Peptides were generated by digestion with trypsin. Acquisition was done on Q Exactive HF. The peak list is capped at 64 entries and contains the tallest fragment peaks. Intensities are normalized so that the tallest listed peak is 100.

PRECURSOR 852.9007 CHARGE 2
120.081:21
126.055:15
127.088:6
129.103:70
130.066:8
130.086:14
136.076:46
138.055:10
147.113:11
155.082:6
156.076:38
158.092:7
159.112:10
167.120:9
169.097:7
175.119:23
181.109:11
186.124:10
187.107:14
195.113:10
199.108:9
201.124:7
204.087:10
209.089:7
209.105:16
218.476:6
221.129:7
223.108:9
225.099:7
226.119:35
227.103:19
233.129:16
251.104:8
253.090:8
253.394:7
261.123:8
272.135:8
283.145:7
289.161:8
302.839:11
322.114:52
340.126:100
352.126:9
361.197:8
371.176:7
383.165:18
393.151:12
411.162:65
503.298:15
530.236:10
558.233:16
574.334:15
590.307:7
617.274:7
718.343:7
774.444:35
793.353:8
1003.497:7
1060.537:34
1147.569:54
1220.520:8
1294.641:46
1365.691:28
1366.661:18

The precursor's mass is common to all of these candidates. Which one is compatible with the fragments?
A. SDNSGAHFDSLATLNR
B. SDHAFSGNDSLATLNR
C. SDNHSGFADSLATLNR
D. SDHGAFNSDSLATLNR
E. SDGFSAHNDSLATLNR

The peptide is SDHAFSGNDSLATLNR (B).

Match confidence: 0.99
Identified fragments:
ion	m/z
b3	340.126
b4	411.162
y11	1147.569
b3-H2O	322.114
y12	1294.641
y7	774.444
y10	1060.537
y13	1365.691
y1	175.119
F immonium	120.081
a4	383.165
b5	558.233
HA internal	209.105
y4	503.298
y5	574.334
b4-H2O	393.151
HA-CO internal	181.109
a5	530.236
y2-NH3	272.135
y2	289.161
SL internal	201.124
y1-NH3	158.092